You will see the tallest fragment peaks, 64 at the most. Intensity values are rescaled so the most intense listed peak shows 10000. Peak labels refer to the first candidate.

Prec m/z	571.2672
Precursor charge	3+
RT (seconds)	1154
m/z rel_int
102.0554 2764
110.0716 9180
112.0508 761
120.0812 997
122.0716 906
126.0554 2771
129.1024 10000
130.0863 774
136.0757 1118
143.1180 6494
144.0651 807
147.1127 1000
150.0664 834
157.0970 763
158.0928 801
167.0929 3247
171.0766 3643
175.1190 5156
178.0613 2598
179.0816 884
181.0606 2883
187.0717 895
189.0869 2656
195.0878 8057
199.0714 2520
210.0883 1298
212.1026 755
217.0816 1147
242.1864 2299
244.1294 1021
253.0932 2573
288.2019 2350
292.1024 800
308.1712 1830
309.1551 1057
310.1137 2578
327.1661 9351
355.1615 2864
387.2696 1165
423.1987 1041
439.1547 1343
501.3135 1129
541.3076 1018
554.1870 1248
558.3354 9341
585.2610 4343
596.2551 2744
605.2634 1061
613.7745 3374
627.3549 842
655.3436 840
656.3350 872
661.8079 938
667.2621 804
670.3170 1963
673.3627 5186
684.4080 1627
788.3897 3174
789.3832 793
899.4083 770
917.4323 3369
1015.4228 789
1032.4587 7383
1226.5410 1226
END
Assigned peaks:
175.1190,y1+ +R
288.2019,y2+ +L
387.2696,y3+ +V
501.3135,y4+ +N
558.3354,y5+ +G
673.3627,y6+ +N(deam)
788.3897,y7+ +D
917.4323,y8+ +E
1032.4587,y9+ +D
585.2610,y10++ +H
1226.5410,y11+ +G
613.7745,y11++
670.3170,y12++ +I
217.0816,b2+ +ES
158.0928,y1-NH3+
541.3076,y5-NH3+
656.3350,y6-NH3+
1015.4228,y9-NH3+
605.2634,y11-NH3++
661.8079,y12-NH3++
199.0714,b2-H2O+
355.1615,b4-H2O+
102.0554,a1+
189.0869,a2+
129.1024,int. GV-CO
157.0970,int. GV
167.0929,int. GH-CO
195.0878,int. GH
244.1294,int. SGV
253.0932,int. HD
308.1712,int. IGH
310.1137,int. GHD
423.1987,int. IGHD
439.1547,int. GHDE
110.0716,Imm-H
Peptide: ESGVIGHDEDN(deam)GNVLR (confidence 0.99)
Monoisotopic mass: 1710.7809 Da
Error: -0.7 ppm
Residues whose order the peaks leave open: E1-S2, G3-V4

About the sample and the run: Species: Methylomonas sp. The sample: strain: DH-1; material: cells; medium: nitrate mineral salts medium with 20% methane. Protein cleavage by trypsin. Instrument: Q Exactive Plus, HCD.